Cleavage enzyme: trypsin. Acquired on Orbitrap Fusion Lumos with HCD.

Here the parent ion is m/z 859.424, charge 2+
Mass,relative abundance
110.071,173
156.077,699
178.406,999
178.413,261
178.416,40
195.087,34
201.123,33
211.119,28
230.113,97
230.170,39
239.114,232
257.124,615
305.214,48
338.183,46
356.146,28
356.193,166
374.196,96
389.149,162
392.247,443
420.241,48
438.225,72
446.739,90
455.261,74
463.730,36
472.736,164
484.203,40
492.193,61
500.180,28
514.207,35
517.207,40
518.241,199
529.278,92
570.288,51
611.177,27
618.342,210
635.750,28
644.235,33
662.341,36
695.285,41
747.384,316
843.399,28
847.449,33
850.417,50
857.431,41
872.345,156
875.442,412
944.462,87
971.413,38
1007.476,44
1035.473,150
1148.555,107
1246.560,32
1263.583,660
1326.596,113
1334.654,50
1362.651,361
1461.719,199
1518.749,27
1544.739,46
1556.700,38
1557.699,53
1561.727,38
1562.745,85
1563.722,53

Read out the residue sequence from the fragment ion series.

For precursor m/z 859.424 and charge 2+: neutral mass 1716.833 Da.

For the y series, read from the C-terminus and start from water plus a proton (19.018):
y1 156.077: +137.059 = H
y2 257.124: +101.047 = T
y3 356.193: +99.069 = V
y4 455.261: +99.068 = V
y5 570.288: +115.027 = D
y7 843.399: +273.111 = a gap that fits C(+57.02) + L/I, or S + W (order open)
y? 1326.596: +483.197 = a gap of unknown composition
End of the y ladder to MH+: 391.24 = S with the terminal +304.21

b ladder from the N-terminus, baseline proton = 1.007:
b1 392.247: +391.240 = S with the terminal +304.21
b3 618.342: +226.095 = a gap that fits E + P (order open)
b4 747.384: +129.042 = E
b5 875.442: +128.058 = Q
b6 1035.473: +160.031 = C(+57.02)
b7 1148.555: +113.082 = L/I
b8 1263.583: +115.028 = D
b9 1362.651: +99.068 = V
b10 1461.719: +99.068 = V
Delta (MH+ - H2O - last b): 238.11 = a gap that fits H + T (order open)

These singly charged ions give only part of the sequence: [+304.2071]-S[226.095 Da]EQC[+57.0215]LDVVTH. I and L are not distinguished.

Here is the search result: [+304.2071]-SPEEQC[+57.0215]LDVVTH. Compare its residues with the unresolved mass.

226.095 = PE (calculated 226.095)
Total: 1716.831 Da calculated, 1716.833 Da from the precursor.

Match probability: 99%
Peak identities:
ion	m/z
imm H	110.071
y1+	156.077
int(VT)	201.123
y2-H2O+	239.114
y2+	257.124
intact tag	305.214
y3-H2O+	338.183
int(PEE)	356.146
y3+	356.193
int(C[+57.0215]LD)	389.149
b1+	392.247
y4+	455.261
int(PEEQ)	484.203
int(QC[+57.0215]LD)	517.207
y5+	570.288
b3+	618.342
int(PEEQC[+57.0215])	644.235
b4+	747.384
y7+	843.399
a5+	847.449
parent-H2O++	850.417
b5-H2O+	857.431
b5+	875.442
a6+	1007.476
b6+	1035.473
b7+	1148.555
b8-NH3+	1246.560
b8+	1263.583
y11+	1326.596
a9+	1334.654
b9+	1362.651
b10+	1461.719